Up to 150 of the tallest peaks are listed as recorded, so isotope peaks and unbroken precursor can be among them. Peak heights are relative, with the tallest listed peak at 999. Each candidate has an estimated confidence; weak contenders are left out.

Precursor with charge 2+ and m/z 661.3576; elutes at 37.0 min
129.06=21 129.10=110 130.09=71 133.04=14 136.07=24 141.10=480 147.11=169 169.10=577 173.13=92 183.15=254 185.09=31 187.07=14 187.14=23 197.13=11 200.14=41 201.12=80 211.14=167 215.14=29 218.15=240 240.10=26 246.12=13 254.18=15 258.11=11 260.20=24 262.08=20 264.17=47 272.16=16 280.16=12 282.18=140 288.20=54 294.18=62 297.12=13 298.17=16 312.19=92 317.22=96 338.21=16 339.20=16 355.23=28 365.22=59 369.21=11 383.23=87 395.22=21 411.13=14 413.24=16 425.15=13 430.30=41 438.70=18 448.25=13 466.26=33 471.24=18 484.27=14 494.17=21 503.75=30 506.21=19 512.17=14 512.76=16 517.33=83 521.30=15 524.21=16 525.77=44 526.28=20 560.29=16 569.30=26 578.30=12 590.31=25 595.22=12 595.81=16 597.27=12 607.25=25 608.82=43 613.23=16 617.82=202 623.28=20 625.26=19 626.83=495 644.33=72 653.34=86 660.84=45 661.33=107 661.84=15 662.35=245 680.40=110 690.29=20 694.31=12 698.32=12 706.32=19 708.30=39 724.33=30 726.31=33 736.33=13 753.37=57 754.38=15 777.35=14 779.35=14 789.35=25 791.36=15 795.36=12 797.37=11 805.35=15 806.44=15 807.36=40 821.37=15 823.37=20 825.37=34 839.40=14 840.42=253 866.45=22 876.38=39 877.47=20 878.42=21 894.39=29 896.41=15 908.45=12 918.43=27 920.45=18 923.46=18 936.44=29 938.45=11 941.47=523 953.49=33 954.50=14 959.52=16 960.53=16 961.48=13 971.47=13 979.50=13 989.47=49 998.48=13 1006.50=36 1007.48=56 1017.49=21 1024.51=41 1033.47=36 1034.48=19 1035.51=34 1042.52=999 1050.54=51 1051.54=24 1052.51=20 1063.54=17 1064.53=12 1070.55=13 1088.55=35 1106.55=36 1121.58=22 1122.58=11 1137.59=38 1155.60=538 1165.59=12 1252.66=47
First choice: SIAPSIYGSADIK (confidence 0.90)
Elemental formula: C59H96N14O20; Precursor error: +6.1 ppm; Cleavages seen: 8 of 12; Protein: DNA replication licensing factor mcm-5 (mcm-5, Q21902); Residues: 337-349; Observed mass: 1320.701 Da; Order not shown by the fragments: S1-I2, G8-D11
Identified fragments:
129.10 → y1-18
130.09 → y1-17
136.07 → imm. Y
147.11 → y1
173.13 → a2
201.12 → b2
260.20 → y2
272.16 → b3
369.21 → b4
525.77 → y10(2+)
526.28 → y10(2+) iso1
590.31 → y6
753.37 → y7
866.45 → y8
953.49 → y9
954.50 → y9 iso1
1050.54 → y10
1051.54 → y10 iso1
1121.58 → y11
1122.58 → y11 iso1

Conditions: The sample derives from Caenorhabditis elegans. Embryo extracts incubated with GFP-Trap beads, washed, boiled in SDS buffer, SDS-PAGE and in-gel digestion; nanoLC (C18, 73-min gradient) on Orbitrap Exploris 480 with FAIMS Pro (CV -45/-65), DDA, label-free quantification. Enzymatic digestion was performed using trypsin. The measurements used Orbitrap Exploris 480 as the mass spectrometer and HCD for fragmentation.